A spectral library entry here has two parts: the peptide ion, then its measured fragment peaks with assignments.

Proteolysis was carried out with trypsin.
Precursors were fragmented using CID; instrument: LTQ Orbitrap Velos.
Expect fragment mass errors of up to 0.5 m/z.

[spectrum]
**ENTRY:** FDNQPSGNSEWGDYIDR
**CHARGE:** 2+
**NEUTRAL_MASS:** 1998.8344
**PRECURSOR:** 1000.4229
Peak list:
394.14; 5.7
470.15; 7.1
488.21; 7.0 (b4-NH3)
505.20; 21.1 (b4)
506.23; 5.2 (b4 iso1)
566.28; 22.1 (y4)
567.30; 5.5 (y4 iso1)
681.26; 6.2 (y5)
738.38; 39.9 (y6)
739.39; 17.8 (y6 iso1)
748.54; 16.9 (y13(2+))
749.40; 6.1
795.67; 4.9
803.61; 9.6 (y14-H2O(2+))
804.38; 4.6
826.42; 4.6
844.51; 5.1
852.49; 5.4
860.55; 6.4
869.62; 17.3 (y15(2+))
870.48; 5.0
884.12; 5.3
924.37; 44.6 (y7)
925.38; 21.3 (y7 iso1)
926.43; 6.2
957.42; 4.6
959.07; 5.3
968.75; 7.1
969.69; 5.8
973.62; 5.4
974.68; 6.8
982.58; 31.5
983.54; 32.5
1042.46; 7.7
1053.51; 10.9 (y8)
1054.45; 8.3 (y8 iso1)
1059.47; 7.2 (b10-NH3)
1076.47; 5.9 (b10)
1140.48; 25.2 (y9)
1141.56; 11.1 (y9 iso1)
1142.56; 5.3
1154.26; 7.2
1155.16; 7.2
1229.66; 6.0
1245.21; 9.1
1254.53; 11.0 (y10)
1255.67; 6.2 (y10 iso1)
1262.49; 7.7 (b11)
1292.66; 10.2
1293.61; 13.6 (y11-H2O)
1294.64; 8.1 (y11-H2O iso1)
1311.62; 14.6 (y11)
1312.63; 9.1 (y11 iso1)
1386.66; 6.9
1398.58; 13.4 (y12)
1399.58; 8.3 (y12 iso1)
1434.51; 7.5 (b13)
1477.61; 7.3 (y13-H2O)
1478.71; 11.8 (y13-NH3)
1479.72; 6.1 (y13-NH3 iso1)
1495.64; 100.0 (y13)
1496.64; 78.1 (y13 iso1)
1497.63; 26.0
1826.88; 4.9
Est. probability: 99%

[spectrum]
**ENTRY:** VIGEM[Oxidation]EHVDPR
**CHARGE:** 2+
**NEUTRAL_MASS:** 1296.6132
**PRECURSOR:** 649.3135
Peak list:
254.09; 1.2
255.15; 1.3
272.15; 42.5 (y2)
273.10; 2.9
345.24; 1.1
458.31; 1.4
475.37; 1.4
486.30; 1.1
494.52; 1.8
503.37; 1.3
524.11; 1.0
528.41; 1.0
532.43; 1.0
535.47; 1.0
543.55; 2.7 (y9(2+))
547.40; 1.1
548.74; 2.2
576.31; 1.6
584.49; 1.6
585.40; 2.0
592.50; 4.4
599.39; 1.1
608.03; 1.1
609.07; 1.1
613.18; 1.8
614.27; 1.9
615.51; 1.1
617.15; 11.9
617.87; 3.4
623.19; 2.0 (y5)
627.09; 2.5
630.58; 2.7
631.45; 8.0
632.46; 2.9
640.08; 7.8
640.94; 2.9
812.46; 1.0
814.37; 3.2
871.56; 3.1
911.52; 3.6 (b8)
912.52; 1.0 (b8 iso1)
927.50; 1.8
962.48; 5.7
963.51; 1.5
987.60; 1.0
1008.51; 1.5
1026.48; 100.0 (b9)
1027.46; 30.4 (b9 iso1)
1028.10; 2.6
Est. probability: 99%